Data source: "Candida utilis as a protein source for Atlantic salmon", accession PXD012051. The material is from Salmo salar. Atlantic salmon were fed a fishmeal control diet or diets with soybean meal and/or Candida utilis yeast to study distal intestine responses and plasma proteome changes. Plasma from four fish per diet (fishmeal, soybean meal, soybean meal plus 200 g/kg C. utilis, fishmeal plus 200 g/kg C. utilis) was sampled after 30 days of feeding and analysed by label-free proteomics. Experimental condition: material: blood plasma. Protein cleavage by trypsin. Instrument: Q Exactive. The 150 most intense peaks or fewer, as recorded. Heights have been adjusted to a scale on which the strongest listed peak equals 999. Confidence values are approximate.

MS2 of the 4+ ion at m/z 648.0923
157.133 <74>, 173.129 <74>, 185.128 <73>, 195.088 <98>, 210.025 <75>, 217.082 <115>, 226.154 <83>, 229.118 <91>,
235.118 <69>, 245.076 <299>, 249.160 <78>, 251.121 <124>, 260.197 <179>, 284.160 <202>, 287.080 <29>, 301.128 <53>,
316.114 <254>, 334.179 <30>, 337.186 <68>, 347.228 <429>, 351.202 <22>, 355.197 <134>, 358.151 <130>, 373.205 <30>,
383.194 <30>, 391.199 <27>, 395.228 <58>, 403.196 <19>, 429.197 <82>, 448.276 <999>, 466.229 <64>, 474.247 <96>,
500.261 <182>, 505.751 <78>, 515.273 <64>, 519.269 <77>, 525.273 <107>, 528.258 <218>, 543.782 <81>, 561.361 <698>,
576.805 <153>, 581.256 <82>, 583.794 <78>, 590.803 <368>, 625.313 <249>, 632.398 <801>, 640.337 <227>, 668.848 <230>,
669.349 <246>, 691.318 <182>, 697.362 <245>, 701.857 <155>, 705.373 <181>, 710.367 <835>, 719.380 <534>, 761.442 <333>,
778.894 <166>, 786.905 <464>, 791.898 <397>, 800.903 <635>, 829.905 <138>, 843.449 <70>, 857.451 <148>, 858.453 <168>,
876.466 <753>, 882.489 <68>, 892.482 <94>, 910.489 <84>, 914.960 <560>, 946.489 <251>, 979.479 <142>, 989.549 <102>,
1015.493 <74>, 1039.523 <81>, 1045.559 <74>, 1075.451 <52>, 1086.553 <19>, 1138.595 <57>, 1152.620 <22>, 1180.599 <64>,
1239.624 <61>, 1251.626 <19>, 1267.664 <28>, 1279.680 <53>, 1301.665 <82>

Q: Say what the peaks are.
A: 157.133 int(AI-CO) | 185.128 int(AI) | 195.088 int(GH) | 217.082 int(DE-CO) | 229.118 int(LD) | 235.118 int(PH) | 245.076 int(DE) | 260.197 y_2 | 301.128 int(HY) | 316.114 int(DEA) | 334.179 b_3 | 347.228 y_3 | 358.151 int(YGH) | 373.205 int(AITS) | 391.199 b_4 | 429.197 int(LDEA) | 448.276 y_4 | 500.261 a_5 | 528.258 b_5 | 561.361 y_5 | 576.805 y_10^2 | 590.803 b_10^2 | 632.398 y_6 | 640.337 b_11^2 | 668.848 b_12^2 | 669.349 b_12^2 M+1 | 691.318 b_6 | 705.373 y_13^2 | 710.367 b_13-H2O^2 | 761.442 y_7 | 791.898 b_14-H2O^2 | 800.903 b_14^2 | 857.451 b_15^2 | 858.453 y_8-H2O | 876.466 y_8 | 914.960 b_16^2 | 946.489 b_8 | 979.479 b_17^2 | 989.549 y_9 | 1152.620 y_10 | 1180.599 b_10

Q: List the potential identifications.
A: GLYGHYVRPHVGTYLDEAITSIK
Reliability: near certain, 99%